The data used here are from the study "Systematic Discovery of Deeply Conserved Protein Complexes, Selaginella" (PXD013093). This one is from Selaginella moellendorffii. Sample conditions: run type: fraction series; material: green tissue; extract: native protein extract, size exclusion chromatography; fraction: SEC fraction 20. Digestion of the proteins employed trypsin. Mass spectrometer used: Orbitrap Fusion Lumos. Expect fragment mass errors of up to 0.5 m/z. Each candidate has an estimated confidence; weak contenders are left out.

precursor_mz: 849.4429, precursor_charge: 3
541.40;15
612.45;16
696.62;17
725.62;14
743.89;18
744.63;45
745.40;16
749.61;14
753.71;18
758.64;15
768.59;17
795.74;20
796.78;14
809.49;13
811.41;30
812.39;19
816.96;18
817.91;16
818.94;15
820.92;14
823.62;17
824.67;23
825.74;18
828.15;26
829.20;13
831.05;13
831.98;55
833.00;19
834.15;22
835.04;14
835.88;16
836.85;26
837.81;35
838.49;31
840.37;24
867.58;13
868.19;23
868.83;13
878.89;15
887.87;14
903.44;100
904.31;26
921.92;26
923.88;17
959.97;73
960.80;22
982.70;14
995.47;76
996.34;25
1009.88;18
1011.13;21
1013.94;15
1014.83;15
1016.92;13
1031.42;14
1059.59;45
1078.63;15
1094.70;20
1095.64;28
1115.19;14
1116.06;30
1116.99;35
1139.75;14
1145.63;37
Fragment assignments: y14++ 753.71; y16++ 867.58; y17++ 903.44; y18++ 959.97; y19++ 995.47; y22++ 1094.70; y10 1095.64
Ranked matches:
1) QETAGAAIALDDPVVINEAAEHALK 90%
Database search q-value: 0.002
Organism: Selaginella moellendorffii
Order not fixed by the main ion series: Q1-T3, A4-A6, L10-D11, D12-V15, I16-K25